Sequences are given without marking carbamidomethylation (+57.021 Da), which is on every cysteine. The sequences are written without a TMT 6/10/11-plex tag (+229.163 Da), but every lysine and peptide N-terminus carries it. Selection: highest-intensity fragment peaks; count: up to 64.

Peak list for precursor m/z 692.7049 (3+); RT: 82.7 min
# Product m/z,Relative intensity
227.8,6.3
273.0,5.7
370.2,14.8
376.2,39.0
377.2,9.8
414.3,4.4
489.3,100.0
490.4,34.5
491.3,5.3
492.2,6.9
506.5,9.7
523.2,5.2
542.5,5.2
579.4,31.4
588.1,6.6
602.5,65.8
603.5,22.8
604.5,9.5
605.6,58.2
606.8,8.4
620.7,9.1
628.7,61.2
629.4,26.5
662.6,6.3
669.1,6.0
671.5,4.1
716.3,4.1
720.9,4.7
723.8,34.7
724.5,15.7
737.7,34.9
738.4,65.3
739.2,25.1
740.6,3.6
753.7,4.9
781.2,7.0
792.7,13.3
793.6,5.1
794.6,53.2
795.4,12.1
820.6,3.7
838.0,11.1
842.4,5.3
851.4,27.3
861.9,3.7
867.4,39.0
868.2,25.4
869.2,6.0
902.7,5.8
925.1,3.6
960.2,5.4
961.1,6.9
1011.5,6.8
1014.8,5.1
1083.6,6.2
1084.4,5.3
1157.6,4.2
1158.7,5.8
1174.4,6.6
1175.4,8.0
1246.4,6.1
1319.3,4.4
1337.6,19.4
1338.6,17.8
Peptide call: FDLFDFCYHLLK (confidence 99%)
Modifications: only the fixed ones
Elemental formula: C95[13C]8H148N18[15N]2O23S
Precursor mass error: -1.3 ppm
Explained intensity: 53%
Backbone bonds with an ion: 7 of 11
Species: Homo sapiens
Precursor neutral mass: 2075.093 Da
Residues whose order the peaks leave open: F1-D2, L3-D5, F6-C7
Peak identities: y4^2 = 370.2; y1 = 376.2; y2 = 489.3; y2+i = 490.4; b2 = 492.2; y3 = 602.5; y3+i = 603.5; y7^2 = 605.6; b9^2 = 737.7; y10^2 = 792.7; b10^2 = 794.6; b11^2 = 851.4; b5 = 867.4; b5+i = 868.2; b7 = 1174.4; b8 = 1337.6; b8+i = 1338.6

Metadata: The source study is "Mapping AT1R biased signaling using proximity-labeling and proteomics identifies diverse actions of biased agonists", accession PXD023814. The origin of the sample is Homo sapiens. Conditions of this sample: material: cells (streptavidin-enriched proximity-labeled proteins); genotype: doxycycline-inducible AT1R-APEX overexpression; extract: biotin-streptavidin enrichment; method: TMT multiplexed labeling, Orbitrap. Digestion was done with trypsin. Fragmentation mode: CID. Expect fragment mass errors of up to 0.5 m/z.